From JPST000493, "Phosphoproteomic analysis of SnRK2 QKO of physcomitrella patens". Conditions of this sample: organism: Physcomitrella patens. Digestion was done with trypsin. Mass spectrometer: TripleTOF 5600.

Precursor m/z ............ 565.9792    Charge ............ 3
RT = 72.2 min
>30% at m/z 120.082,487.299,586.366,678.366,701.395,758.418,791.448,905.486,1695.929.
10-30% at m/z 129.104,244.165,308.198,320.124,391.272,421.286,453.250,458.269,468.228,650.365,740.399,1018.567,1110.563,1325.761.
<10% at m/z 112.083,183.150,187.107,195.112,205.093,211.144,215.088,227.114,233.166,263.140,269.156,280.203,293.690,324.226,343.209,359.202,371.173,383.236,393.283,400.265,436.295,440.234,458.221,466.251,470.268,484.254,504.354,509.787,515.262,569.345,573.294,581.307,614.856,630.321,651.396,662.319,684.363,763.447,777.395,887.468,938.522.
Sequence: C(+39.99)VKPPIIFGDVSRPK
Chance of being right: 70%
Close rivals: other (30%)
Measured neutral mass: 1694.916 Da
Peak labels: 244.165 -> y2, 400.265 -> y3, 487.299 -> y4, 586.366 -> y5, 293.690 -> y5++, 701.395 -> y6, 758.418 -> y7, 905.486 -> y8, 453.250 -> y8++, 1018.567 -> y9, 509.787 -> y9++, 614.856 -> y11++, 1325.761 -> y12, 371.173 -> b3, 468.228 -> b4, 678.366 -> b6, 791.448 -> b7, 938.522 -> b8, 1110.563 -> b10, 129.104 -> y1-H2O, 383.236 -> y3-NH3, 470.268 -> y4-NH3, 569.345 -> y5-NH3, 684.363 -> y6-NH3, 740.399 -> y7-H2O, 887.468 -> y8-H2O, 215.088 -> a2, 440.234 -> a4, 650.365 -> a6, 1695.929 -> p, 183.150 -> int. PI-CO, 187.107 -> int. VS, 195.112 -> int. PP, 211.144 -> int. PI, 308.198 -> int. PPI, 320.124 -> int. FGD, 324.226 -> int. PII, 343.209 -> int. VSR, 436.295 -> int. KPPI, 120.082 -> imm. F